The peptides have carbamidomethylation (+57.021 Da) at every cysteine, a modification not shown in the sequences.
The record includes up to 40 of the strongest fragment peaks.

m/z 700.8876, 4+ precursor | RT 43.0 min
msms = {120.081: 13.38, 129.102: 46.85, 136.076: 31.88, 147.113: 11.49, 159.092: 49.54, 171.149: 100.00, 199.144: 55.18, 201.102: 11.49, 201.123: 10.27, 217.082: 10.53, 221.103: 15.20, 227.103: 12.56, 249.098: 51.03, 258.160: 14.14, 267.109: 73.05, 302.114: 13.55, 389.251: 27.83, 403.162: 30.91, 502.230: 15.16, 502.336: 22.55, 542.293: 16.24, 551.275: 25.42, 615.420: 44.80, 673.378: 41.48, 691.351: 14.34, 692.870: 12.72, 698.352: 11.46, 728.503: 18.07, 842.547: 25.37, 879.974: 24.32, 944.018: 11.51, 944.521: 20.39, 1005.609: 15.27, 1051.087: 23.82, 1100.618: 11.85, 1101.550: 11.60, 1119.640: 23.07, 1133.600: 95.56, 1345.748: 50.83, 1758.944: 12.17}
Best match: VVTDWVTIKPNTTPENYNILIGGKK
Estimated probability: 99%
Modified residues: none | Calculated mass: 2799.5171 Da | Share of listed intensity explained: 66% | Bond coverage: 13 of 24 | Measured neutral mass: 2799.521 Da | Order not shown by the fragments: T3-W5, T7-I8, P10-T13, P14-N16, G22-K24
Fragment ions: a2 = 171.149, b2 = 199.144, y12 = 1345.748, imm W = 159.092, y1-H2O = 129.102, y6 = 615.420, y12^2+ = 673.378, imm Y = 136.076, internal TDW = 403.162, y4 = 389.251, y8 = 842.547, y16^2+ = 879.974, y19^2+ = 1051.087, y5 = 502.336, y17^2+ iso1 = 944.521, y7 = 728.503, y9 = 1005.609, internal VTDW = 502.230, internal DW = 302.114, internal PE = 227.103, y16 = 1758.944, y20^2+ = 1100.618, y17^2+ = 944.018, y1 = 147.113, internal TD = 217.082, internal VT = 201.123

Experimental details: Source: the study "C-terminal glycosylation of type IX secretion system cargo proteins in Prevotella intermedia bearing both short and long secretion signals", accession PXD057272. Sample source (organism): Prevotella intermedia ATCC 25611 = DSM 20706. The sample: strain: ATCC 25611; medium: brain-heart infusion and tryptic soy broth with hemin, vitamin K and cysteine; time: 24 h growth. Digestion: trypsin. The instrument in this experiment was Orbitrap Fusion Lumos.